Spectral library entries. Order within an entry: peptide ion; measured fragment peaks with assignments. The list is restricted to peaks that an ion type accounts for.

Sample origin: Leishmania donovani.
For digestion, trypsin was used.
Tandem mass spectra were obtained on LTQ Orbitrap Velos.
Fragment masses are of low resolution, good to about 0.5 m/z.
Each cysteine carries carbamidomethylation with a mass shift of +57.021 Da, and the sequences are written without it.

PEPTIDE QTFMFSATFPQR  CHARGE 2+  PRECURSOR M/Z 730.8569
359.09	0.12 "b3-18"
377.11	0.08 "b3"
400.25	1.00 "y3"
490.31	0.11 "b4-18"
491.18	0.26 "b4-17"
508.21	0.11 "b4"
530.23	0.08 "y4-17"
547.33	0.53 "y4"
630.42	0.05 "y5-18"
637.30	0.15 "b5-18"
638.22	0.29 "b5-17"
648.28	0.52 "y5"
655.32	0.10 "b5"
701.37	0.07 "y6-18"
788.45	0.12 "y7-18"
795.33	0.18 "b7-18"
806.42	0.84 "y7"
813.50	0.08 "b7"
896.37	0.22 "b8-18"
914.36	0.12 "b8"
953.50	0.57 "y8"
1043.40	0.22 "b9-18"
1061.40	0.24 "b9"
1084.54	0.22 "y9"
1231.59	0.44 "y10"
Match confidence: 99%

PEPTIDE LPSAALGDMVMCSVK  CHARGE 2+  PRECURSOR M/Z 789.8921
280.19	0.07 "b3-18"
333.20	0.05 "y3"
341.21	0.05 "a4"
369.16	0.04 "b4"
412.28	0.04 "a5"
422.26	0.09 "b5-18"
440.22	0.14 "b5"
493.29	0.09 "y4"
525.47	0.09 "a6"
535.38	0.05 "b6-18"
553.36	0.12 "b6"
610.49	0.08 "b7"
624.32	0.15 "y5"
723.49	0.10 "y6"
725.39	0.11 "b8"
854.47	0.21 "y7"
955.57	0.11 "b10"
969.39	0.14 "y8"
1026.38	1.00 "y9"
1086.62	0.03 "b11"
1139.48	0.50 "y10"
1210.58	0.15 "y11"
1368.66	0.13 "y13"
Match confidence: 99%

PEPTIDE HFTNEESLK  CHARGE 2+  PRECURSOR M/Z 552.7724
257.12	0.47 "a2"
260.37	0.12 "y2"
267.17	0.13 "b2-18"
285.12	1.00 "b2"
347.17	0.12 "y3"
358.11	0.08 "a3"
476.29	0.38 "y4"
500.21	0.06 "b4"
611.25	0.07 "b5-18"
719.44	0.27 "y6"
758.28	0.18 "b6"
820.25	0.96 "y7"
828.31	0.16 "b7-17"
845.39	0.07 "b7"
958.55	0.17 "b8"
967.37	0.50 "y8"
Match confidence: 99%

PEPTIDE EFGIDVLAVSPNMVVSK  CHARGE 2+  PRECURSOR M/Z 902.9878
432.25	0.03 "y4"
516.29	0.02 "y10^2"
544.31	0.10 "b5-18"
562.26	0.03 "b5"
643.36	0.11 "b6-18"
661.31	0.10 "b6"
677.36	0.01 "y6"
774.40	0.38 "y7 or b7"
817.54	0.04 "a8"
827.52	0.11 "b8-18"
843.50	0.05 "y8-18"
845.50	0.17 "b8"
861.38	1.00 "y8"
916.46	0.04 "a9"
926.53	0.05 "b9-18"
944.52	0.24 "b9"
960.50	0.35 "y9"
1031.48	0.44 "y10"
1144.69	0.19 "y11"
1243.65	0.03 "y12"
1358.75	0.08 "y13"
1472.82	0.04 "b14"
1571.76	0.06 "b15"
Match confidence: 99%

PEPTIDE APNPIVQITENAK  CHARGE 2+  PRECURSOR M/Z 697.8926
461.24	0.12 "y4"
493.33	0.14 "b5"
562.34	0.36 "y5"
575.32	0.31 "b6-17"
592.30	0.23 "b6"
786.39	0.20 "y7-17"
803.41	0.60 "y7"
833.51	0.08 "b8"
902.51	0.53 "y8"
1095.62	0.09 "y10-17"
1112.61	1.00 "y10"
1226.63	0.15 "y11"
1248.61	0.13 "b12"
Match confidence: 99%

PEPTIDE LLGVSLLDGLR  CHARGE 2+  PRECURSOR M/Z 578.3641
175.10	0.03 "y1"
199.19	0.27 "a2"
227.10	0.27 "b2"
270.17	0.03 "y2-18"
284.13	0.14 "b3"
288.22	0.01 "y2"
345.27	0.23 "y3"
355.31	0.25 "a4"
383.21	0.17 "b4"
452.37	0.02 "b5-18"
460.21	0.24 "y4"
470.33	0.05 "b5"
583.47	0.02 "b6"
678.47	0.04 "b7-18"
686.45	0.16 "y6"
687.44	0.02 "y6 isotope"
696.45	0.05 "b7"
755.45	0.03 "y7-18"
773.42	1.00 "y7"
811.43	0.08 "b8"
872.54	0.07 "y8"
911.50	0.03 "y9-18"
929.47	0.77 "y9"
963.48	0.02 "b10-18"
981.66	0.04 "b10"
1042.68	0.02 "y10"
Match confidence: 99%